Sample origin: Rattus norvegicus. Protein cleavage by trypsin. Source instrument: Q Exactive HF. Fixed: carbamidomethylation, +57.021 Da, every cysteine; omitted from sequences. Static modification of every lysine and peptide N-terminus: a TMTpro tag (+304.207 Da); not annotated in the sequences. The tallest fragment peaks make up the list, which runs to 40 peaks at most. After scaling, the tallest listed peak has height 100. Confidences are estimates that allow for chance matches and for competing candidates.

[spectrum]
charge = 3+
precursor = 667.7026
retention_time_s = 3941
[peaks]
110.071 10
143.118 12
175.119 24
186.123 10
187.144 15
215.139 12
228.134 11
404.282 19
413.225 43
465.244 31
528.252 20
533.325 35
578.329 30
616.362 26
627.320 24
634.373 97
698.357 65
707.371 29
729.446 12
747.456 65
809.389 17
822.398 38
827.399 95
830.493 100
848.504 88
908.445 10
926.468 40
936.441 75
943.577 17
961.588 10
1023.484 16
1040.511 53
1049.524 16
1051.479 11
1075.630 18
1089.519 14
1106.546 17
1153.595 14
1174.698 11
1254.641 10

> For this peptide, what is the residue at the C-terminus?
Arginine (R).

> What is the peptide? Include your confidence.
VETITLNVEAVDTHR 99%

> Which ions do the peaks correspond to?
  830.493 b5-H2O
  634.373 b3
  827.399 y7
  848.504 b5
  747.456 b4
  698.357 y6
  1040.511 y9
  413.225 y3
  926.468 y8
  533.325 b2
  616.362 b3-H2O
  627.320 y5
  175.119 y1
  528.252 y4
  404.282 b1
  1075.630 b7
  809.389 y7-H2O
  943.577 b6-H2O
  1023.484 y9-NH3
  187.144 int TI-CO
  1153.595 y10
  215.139 int TI
  729.446 b4-H2O
  228.134 int LN
  1174.698 b8
  961.588 b6
  110.071 imm(H)
  1254.641 y11